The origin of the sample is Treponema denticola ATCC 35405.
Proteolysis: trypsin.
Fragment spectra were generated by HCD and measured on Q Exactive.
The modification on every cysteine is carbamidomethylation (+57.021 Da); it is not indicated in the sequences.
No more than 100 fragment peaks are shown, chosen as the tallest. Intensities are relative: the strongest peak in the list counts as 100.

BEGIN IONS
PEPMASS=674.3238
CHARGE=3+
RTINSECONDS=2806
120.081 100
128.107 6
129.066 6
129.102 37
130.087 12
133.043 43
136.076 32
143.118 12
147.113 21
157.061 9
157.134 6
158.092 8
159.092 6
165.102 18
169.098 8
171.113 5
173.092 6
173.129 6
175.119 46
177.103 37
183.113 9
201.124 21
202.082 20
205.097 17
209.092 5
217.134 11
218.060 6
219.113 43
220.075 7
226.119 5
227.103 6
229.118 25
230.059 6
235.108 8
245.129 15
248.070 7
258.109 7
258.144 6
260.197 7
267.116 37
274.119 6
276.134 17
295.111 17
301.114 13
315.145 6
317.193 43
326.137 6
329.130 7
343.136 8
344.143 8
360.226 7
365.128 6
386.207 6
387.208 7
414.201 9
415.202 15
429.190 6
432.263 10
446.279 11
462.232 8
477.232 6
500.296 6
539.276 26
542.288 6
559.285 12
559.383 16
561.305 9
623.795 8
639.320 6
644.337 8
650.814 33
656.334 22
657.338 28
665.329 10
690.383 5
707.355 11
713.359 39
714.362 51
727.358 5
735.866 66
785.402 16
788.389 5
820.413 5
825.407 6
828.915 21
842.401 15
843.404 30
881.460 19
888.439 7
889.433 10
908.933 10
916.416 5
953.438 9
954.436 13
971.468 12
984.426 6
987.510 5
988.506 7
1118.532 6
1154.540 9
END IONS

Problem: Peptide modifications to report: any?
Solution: No, none.

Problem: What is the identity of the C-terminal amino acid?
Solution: Arginine (R).

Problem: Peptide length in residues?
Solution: The peptide has 19 residues.

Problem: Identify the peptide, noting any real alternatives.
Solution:
1) GFCSVGIGCGQPNRVDAAR	almost certain

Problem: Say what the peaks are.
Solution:
120.081,imm F
133.043,imm C(cam)
158.092,y1-17
175.119,y1
177.103,a2
205.097,b2
258.109,internal DAA
317.193,y3
365.128,b3
542.288,y10^2
650.814,y12^2
707.355,y13^2
727.358,y14-17^2
735.866,y14^2
785.402,y15^2
828.915,y16^2
881.460,y8-17
908.933,y17^2

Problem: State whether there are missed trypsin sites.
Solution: 1 missed, following R14.